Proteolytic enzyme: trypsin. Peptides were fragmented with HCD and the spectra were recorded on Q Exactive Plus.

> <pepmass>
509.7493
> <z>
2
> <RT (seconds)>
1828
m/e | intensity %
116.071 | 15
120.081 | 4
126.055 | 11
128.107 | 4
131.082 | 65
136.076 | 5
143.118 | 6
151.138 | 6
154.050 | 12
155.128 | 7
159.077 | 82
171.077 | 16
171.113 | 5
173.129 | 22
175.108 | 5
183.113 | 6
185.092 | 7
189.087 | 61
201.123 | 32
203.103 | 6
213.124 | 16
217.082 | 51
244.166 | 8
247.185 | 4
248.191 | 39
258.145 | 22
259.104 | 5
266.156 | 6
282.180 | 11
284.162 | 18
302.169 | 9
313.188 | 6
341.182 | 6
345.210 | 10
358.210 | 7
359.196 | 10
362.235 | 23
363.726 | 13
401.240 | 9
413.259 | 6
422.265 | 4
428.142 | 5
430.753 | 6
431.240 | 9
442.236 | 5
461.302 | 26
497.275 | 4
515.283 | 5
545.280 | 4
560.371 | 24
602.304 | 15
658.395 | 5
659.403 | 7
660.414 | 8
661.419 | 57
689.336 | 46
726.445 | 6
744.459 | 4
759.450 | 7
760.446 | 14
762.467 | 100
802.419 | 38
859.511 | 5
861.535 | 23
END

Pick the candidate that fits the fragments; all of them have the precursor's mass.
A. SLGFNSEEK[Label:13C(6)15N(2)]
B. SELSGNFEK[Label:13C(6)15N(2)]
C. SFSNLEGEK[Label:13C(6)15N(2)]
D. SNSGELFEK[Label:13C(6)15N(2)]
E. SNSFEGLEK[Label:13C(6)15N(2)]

Select B (SELSGNFEK[Label:13C(6)15N(2)]). The matched b and y ions number 3 for A, 7 for B, 1 for C, 2 for D and 1 for E.

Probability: 0.99
Peak identities: 120.081: imm(F); 155.128: y1; 189.087: a2; 217.082: b2; 258.145: internal-LSG; 259.104: internal-SGN; 302.169: a3; 431.240: y3; 545.280: y4; 602.304: y5; 689.336: y6; 802.419: y7